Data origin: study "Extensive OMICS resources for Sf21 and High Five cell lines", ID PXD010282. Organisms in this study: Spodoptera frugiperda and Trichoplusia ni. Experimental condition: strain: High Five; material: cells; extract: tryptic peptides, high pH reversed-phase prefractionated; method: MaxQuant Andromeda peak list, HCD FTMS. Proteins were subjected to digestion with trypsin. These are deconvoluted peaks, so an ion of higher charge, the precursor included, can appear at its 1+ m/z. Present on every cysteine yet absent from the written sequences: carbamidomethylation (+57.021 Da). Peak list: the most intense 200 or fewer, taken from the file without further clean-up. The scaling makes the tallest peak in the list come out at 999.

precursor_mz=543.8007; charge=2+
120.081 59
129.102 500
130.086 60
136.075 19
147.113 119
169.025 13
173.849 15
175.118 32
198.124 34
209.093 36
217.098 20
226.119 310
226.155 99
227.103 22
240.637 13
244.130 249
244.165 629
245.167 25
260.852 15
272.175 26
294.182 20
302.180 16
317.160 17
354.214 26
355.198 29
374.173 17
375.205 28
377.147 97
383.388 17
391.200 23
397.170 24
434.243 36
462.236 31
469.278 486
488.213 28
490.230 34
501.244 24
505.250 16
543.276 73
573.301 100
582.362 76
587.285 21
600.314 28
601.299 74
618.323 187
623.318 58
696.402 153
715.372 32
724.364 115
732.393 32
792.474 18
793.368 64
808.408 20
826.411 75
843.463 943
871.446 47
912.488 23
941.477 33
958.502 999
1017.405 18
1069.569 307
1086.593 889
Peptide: KN(deam)FNLPQPK
How sure: near certain
Next best: none close
PTMs: deamidation on N2; Explained intensity: 83%; Bonds covered: 8 of 8; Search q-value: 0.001; Order taken from the database: none
Fragment ions: Imm-F (120.08) | y1-H2O (129.10) | y1-NH3 (130.09) | y1 (147.11) | b2-H2O (226.12) | y2-H2O (226.16) | b2-NH3 (227.10) | b2 (244.13) | y2 (244.17) | y2+i (245.17) | y3-H2O (354.21) | y3-NH3 (355.20) | b3-NH3 (374.17) | FNL internal (375.21) | N(deam)FN internal (377.15) | b3 (391.20) | b8-NH3^2 (462.24) | y4 (469.28) | b4-NH3 (488.21) | N(deam)FNL internal (490.23) | b4 (505.25) | y5 (582.36) | b5-H2O (600.31) | b5-NH3 (601.30) | b5 (618.32) | y6 (696.40) | b6 (715.37) | b7-NH3 (826.41) | y7 (843.46) | y8-NH3 (941.48) | y8 (958.50) | prec (1086.59)